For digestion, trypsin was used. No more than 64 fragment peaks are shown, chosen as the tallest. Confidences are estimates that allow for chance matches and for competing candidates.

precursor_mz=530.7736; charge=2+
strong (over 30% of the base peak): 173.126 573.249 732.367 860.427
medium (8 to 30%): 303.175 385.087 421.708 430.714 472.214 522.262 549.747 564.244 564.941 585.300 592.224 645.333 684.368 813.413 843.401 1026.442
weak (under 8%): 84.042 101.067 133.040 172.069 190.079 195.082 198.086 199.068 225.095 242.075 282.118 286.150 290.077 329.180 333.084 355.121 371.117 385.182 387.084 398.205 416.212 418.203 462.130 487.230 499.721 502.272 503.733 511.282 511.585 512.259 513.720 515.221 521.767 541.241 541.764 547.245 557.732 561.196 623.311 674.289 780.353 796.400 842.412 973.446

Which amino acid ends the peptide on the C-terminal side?
It is arginine (R).

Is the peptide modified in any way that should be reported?
No, none.

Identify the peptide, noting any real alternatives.
SLQSLNDQR, probability 0.99

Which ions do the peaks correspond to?
mz,ion
173.126,a2
286.150,y2-NH3
303.175,y2
329.180,b3
398.205,b4-H2O
416.212,b4
418.203,y3
421.708,y7-H2O^2
430.714,y7^2
511.282,b5-H2O
515.221,y4-NH3
521.767,prec-H2O^2
522.262,prec-NH3^2
645.333,y5
732.367,y6
842.412,y7-H2O
843.401,y7-NH3
860.427,y7

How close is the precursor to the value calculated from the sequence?
The calculated m/z equals 530.7727; accordingly, the error equals +1.7 ppm.

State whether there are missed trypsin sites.
There are none.